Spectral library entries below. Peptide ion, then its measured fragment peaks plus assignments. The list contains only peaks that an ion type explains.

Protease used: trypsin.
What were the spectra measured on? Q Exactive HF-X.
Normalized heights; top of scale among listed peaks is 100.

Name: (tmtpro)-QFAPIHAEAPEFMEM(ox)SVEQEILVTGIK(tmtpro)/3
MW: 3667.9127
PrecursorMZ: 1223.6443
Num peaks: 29
305.215 10 intact tag
433.273 9 b1
451.320 56 y1
535.309 11 b7(2+)
564.405 14 y2
580.341 12 b2
621.426 59 y3
651.380 41 b3
722.474 100 y4
781.288 7 PEFMEM(ox) internal
821.541 46 y5
861.518 28 b5
934.628 42 y6
998.576 40 b6
1047.712 20 y7
1069.614 17 b7
1176.754 7 y8
1198.653 57 b8
1269.693 89 b9
1304.809 8 y9
1495.784 30 b11
1642.857 31 b12
1773.896 12 b13
1902.940 28 b14
2118.999 18 b16-H2O
2137.002 14 b16
2218.062 18 b17-H2O
2365.116 19 b18
2622.218 28 b20
ID confidence: 0.90
Could also be: (tmtpro)-QFAPIHAEAPEFM(ox)EMSVEQEILVTGIK(tmtpro) 0.05